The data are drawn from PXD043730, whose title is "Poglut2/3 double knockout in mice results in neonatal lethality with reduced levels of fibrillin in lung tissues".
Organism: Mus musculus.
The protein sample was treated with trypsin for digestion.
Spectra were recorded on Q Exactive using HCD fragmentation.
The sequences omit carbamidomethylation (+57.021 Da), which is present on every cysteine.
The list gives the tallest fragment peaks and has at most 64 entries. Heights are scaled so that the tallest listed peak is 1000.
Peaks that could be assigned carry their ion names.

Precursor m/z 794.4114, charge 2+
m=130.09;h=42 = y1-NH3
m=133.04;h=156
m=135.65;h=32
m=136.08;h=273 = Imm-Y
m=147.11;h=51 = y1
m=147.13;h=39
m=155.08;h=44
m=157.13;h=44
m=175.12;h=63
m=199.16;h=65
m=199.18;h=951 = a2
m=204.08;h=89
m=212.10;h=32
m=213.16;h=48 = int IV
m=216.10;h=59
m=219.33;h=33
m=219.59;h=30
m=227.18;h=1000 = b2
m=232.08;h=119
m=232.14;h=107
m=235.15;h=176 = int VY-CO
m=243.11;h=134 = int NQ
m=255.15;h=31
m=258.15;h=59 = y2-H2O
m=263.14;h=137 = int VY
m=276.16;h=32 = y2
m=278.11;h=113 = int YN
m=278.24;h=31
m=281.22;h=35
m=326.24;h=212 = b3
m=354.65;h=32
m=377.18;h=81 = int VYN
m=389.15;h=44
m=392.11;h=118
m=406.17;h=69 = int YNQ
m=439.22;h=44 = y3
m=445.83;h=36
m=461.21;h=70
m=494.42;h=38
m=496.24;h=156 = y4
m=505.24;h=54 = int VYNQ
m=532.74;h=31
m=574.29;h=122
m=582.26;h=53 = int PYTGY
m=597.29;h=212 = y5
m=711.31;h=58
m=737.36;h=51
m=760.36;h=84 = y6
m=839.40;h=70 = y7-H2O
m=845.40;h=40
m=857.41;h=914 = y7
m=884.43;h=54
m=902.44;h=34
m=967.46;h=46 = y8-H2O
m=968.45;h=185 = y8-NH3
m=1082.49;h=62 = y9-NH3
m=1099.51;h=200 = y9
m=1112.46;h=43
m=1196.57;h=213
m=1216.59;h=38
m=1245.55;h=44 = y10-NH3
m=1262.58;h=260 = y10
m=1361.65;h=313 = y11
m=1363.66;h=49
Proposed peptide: IIVYNQPYTGYEK
Est. probability: 0.99
Could also be: n/a
Modified residues: none
Monoisotopic mass: 1586.7981 Da
Mass error: +6.4 ppm
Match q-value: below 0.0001
Protein: Carboxypeptidase Q (Cpq, Q9WVJ3)
Species: Mus musculus
Residues the ladder does not order: N5-Q6